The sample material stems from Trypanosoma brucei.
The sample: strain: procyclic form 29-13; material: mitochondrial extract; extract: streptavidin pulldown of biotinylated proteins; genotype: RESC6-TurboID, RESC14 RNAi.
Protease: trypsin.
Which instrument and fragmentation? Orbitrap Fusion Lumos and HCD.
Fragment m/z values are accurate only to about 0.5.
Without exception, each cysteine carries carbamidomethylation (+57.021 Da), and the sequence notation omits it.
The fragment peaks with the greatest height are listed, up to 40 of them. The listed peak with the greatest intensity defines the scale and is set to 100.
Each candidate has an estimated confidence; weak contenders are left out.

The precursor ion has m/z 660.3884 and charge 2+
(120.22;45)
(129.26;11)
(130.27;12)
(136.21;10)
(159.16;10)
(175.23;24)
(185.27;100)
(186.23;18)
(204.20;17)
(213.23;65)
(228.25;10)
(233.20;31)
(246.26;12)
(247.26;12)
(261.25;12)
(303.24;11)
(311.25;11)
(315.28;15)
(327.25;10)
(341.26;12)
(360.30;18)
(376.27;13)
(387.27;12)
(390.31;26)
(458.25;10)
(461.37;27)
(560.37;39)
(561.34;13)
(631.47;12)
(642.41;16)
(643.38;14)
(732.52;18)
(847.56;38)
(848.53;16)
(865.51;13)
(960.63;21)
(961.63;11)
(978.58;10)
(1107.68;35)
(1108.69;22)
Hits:
  IVFLDTAVASVGK (very strong, 99%)
Formula: C61H102N14O18
Precursor error: +9.5 ppm
Share of listed intensity explained: 66%
Backbone bonds with an ion: 10 of 12
Protein: Dihydrolipoamide dehydrogenase, point mutation (Tb08.10K10.200, Q57YU0)
Measured neutral mass: 1318.762 Da
Order taken from the database: I1-V2, G12-K13
Assignments: 120.22 imm(F) | 129.26 y1-H2O | 185.27 a2 | 204.20 y2 | 213.23 b2 | 303.24 y3 | 360.30 b3 | 390.31 y4 | 461.37 y5 | 560.37 y6 | 561.34 y6+i | 631.47 y7 | 732.52 y8 | 847.56 y9 | 848.53 y9+i | 960.63 y10 | 961.63 y10+i | 1107.68 y11 | 1108.69 y11+i